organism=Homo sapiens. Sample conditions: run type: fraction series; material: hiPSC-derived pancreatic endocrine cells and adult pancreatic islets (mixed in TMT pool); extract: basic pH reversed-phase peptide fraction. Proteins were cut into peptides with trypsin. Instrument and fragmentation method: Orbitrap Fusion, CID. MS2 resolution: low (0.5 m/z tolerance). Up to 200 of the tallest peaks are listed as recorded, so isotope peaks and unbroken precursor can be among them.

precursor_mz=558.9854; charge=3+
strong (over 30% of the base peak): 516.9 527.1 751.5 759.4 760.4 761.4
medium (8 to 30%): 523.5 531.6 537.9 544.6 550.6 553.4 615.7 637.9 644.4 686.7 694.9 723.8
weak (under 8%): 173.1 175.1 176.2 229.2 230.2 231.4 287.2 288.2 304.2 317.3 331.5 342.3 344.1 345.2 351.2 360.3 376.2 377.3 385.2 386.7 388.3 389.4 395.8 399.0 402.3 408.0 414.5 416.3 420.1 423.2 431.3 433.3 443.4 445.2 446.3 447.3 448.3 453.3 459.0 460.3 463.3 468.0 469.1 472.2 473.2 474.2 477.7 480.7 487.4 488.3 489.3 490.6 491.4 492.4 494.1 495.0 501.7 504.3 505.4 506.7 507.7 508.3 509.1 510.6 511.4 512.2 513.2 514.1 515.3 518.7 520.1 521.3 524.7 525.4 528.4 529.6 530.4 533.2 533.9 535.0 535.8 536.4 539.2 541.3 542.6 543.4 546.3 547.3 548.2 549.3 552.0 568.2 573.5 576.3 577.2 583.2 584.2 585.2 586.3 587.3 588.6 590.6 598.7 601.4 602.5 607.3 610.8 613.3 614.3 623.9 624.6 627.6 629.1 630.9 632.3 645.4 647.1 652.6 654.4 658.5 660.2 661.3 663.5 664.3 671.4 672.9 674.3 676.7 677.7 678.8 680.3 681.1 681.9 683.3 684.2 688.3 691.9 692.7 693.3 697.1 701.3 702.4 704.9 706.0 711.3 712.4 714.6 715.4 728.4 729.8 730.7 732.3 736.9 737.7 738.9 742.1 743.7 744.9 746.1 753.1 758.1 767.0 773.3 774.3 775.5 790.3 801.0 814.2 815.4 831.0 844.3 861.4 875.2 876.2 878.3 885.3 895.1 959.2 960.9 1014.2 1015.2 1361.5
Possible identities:
  [TMT6plex]-GTPESLAEK[TMT6plex]ER: secure, 99%
Modified residues: a TMT 6/10/11-plex tag on the N-terminus and a TMT 6/10/11-plex tag on K9 | Formula: C66[13C]8H125N17[15N]2O24 | Theoretical neutral mass: 1673.9354 Da | Explained intensity: 14% | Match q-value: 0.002 | Neutral mass: 1673.934 Da | Order not shown by the fragments: P3-E4, L6-K9
Ions assigned: 175.1 [y1]; 388.3 [b2]; 389.4 [b2 isotope]; 531.6 [y7++]; 553.4 [prec-H2O+++]; 614.3 [b4]; 644.4 [y9++ or y3-NH3]; 686.7 [b9++]; 694.9 [y10++]; 701.3 [b5]